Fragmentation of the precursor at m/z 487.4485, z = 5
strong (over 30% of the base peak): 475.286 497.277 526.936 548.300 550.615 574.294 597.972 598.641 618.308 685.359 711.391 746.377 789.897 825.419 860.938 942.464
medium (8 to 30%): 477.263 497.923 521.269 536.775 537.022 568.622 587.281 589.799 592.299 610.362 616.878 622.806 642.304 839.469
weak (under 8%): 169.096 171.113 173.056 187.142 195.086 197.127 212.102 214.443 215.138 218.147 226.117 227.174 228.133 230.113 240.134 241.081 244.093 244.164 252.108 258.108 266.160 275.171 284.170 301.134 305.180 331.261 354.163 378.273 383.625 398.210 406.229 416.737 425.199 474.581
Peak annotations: [(173.056, "b2"), (195.086, "GH internal"), (212.102, "AAS-H2O internal"), (218.147, "y2"), (228.133, "VQ internal"), (230.113, "AAS internal"), (258.108, "QE internal"), (305.180, "y3"), (406.229, "y4"), (477.263, "y5"), (497.923, "b15+++"), (521.269, "y10++"), (526.936, "y15+++"), (548.300, "y6"), (550.615, "y16+++"), (574.294, "y17+++"), (589.799, "y11++"), (597.972, "y18+++"), (618.308, "y12++"), (642.304, "b6"), (685.359, "y7"), (746.377, "b15++"), (789.897, "y15++"), (825.419, "y16++"), (860.938, "y17++")]
First choice: GDVQELAAASAK[+57.0215]GHVQEHAATSAK - more likely than not
Measured neutral mass: 2432.206 Da

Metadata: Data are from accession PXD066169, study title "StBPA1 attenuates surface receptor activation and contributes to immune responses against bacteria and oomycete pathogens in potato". In terms of species, the sample is from Solanum tuberosum. The enzyme used for digestion was trypsin. The peptides were measured on Q Exactive.